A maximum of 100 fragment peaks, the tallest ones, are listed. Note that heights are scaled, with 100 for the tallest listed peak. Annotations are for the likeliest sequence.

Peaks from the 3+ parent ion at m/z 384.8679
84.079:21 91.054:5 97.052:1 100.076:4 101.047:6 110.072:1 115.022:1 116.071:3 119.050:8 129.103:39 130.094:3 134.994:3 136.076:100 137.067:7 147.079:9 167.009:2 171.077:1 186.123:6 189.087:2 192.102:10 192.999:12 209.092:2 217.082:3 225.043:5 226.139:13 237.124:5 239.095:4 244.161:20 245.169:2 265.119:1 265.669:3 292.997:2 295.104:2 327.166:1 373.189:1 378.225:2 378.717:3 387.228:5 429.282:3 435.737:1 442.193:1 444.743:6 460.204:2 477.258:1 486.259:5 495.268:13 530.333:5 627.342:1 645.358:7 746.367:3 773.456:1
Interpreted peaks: 429.282 is y4, 530.333 is y5, 265.669 is y5++, 645.358 is y6, 773.456 is y7, 387.228 is y7++, 444.743 is y8++, 495.268 is y9++, 265.119 is b2, 129.103 is y1-H2O, 627.342 is y6-H2O, 378.225 is y7-H2O++, 378.717 is y7-NH3++, 435.737 is y8-H2O++, 486.259 is y9-H2O++, 237.124 is a2, 186.123 is internal GK, 189.087 is internal TD-CO, 217.082 is internal TD, 460.204 is internal TDKD, 136.076 is Imm-Y
Candidate: YTDKDTGKPK
Estimated probability: 99%
PTMs: none
Molecular formula: C50H81N13O18
Mass error: -0.3 ppm
Intensity explained: 58%
Protein: TATA-binding protein-associated factor 2N (TAF15, Q92804)
Location: 274-283
Peptide ends: one end was not made by the enzyme
Order not fixed by the main ion series: G7-K10

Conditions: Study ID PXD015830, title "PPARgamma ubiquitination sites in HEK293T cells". Sample species: Homo sapiens. The study examines how the aryl hydrocarbon receptor acts as substrate receptor of the CUL4B E3 ubiquitin ligase to target PPARgamma for degradation. Gel bands of PPARgamma from HEK293T cells were analysed by LC-MS/MS to map its ubiquitination sites. Sample conditions: strain: HEK293T. Proteolysis was carried out with trypsin. Instrument of acquisition: Q Exactive.